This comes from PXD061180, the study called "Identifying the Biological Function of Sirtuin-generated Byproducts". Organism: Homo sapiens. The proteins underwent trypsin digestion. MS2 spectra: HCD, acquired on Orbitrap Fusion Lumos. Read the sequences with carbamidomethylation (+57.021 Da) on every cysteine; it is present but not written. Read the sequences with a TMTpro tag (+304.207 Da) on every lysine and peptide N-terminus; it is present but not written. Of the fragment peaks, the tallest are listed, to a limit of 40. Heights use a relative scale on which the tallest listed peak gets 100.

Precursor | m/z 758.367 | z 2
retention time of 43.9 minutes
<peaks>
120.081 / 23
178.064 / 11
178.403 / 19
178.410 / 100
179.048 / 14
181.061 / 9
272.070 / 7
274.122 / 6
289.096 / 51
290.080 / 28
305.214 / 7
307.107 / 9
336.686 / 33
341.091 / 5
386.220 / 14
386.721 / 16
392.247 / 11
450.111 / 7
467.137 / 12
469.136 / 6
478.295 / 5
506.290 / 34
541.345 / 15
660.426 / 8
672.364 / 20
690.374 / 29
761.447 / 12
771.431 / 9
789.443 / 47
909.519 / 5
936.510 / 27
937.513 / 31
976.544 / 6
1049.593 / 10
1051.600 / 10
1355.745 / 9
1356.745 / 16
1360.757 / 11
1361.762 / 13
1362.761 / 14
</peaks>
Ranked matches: {"SNPSVFLCQC": 0.99}
Calculated mass: 1514.7182 Da | Matched intensity: 54% | Backbone bonds with an ion: 8 of 9 | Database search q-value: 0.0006 | Source protein: Proteasome assembly chaperone 1 (PSMG1, O95456) | Protein's organism: Homo sapiens | Peptide ends: one end was not made by the enzyme | Stretches of unproven order: P3-S4
Annotation: 120.08 imm(F) | 179.05 y1 | 289.10 y2-H2O | 290.08 y2-NH3 | 305.21 cleaved tag | 307.11 y2 | 392.25 b1 | 450.11 y3-NH3 | 467.14 y3 | 478.30 a2 | 506.29 b2 | 672.36 b4-H2O | 690.37 b4 | 761.45 a5 | 771.43 b5-H2O | 789.44 b5 | 936.51 b6 | 937.51 b6 isotope | 1049.59 b7